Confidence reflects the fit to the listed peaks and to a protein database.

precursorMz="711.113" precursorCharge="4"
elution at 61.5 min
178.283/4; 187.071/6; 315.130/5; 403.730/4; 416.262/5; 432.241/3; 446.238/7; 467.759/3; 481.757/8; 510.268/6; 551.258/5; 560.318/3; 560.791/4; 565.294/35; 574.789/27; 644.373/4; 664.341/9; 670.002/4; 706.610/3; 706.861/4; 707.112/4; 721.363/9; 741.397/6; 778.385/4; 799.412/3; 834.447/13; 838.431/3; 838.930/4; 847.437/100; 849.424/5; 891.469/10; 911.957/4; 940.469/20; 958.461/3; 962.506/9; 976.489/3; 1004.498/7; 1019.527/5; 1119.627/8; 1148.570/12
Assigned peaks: 187.071 -> internal GE, 315.130 -> internal GAGE, 416.262 -> y4, 446.238 -> b10++, 481.757 -> b11++, 510.268 -> b12++, 551.258 -> b6, 560.318 -> y10++, 565.294 -> y15+++, 574.789 -> b13++, 644.373 -> y6, 664.341 -> b7, 670.002 -> y19+++, 706.610 -> prec-H2O++++, 706.861 -> prec-NH3++++, 707.112 -> prec-NH3++++ 13C, 721.363 -> b8, 741.397 -> y13++, 834.447 -> b9, 838.431 -> y15-H2O++, 838.930 -> y15-NH3++, 847.437 -> y15++, 891.469 -> b10, 911.957 -> y16++, 940.469 -> y17++, 962.506 -> b11, 1004.498 -> y19++, 1019.527 -> b12, 1119.627 -> y10, 1148.570 -> b13
Leading candidate: AAGHDVIGLGAGEPDFNTPQHIIDAAVR [good]
Mods: none; Chemical formula: C124H193N37O40; Monoisotopic mass: 2840.4206 Da; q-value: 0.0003; Taxon: Bacillus subtilis; Precursor neutral mass: 2840.423 Da; Order not shown by the fragments: A1-V6, P14-D15, F16-T18, P19-I22, I23-D24, A25-R28

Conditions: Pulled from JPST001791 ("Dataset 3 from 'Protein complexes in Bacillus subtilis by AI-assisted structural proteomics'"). Material from Bacillus subtilis subsp. subtilis str. 168 was analysed. Sample details: strain: 168; material: cells, soluble proteome; treatment: in-cell crosslinking with DSSO; extract: crosslinked peptides enriched by cation exchange and size exclusion chromatography. Proteolysis was carried out with trypsin. MS used: Orbitrap Fusion Lumos.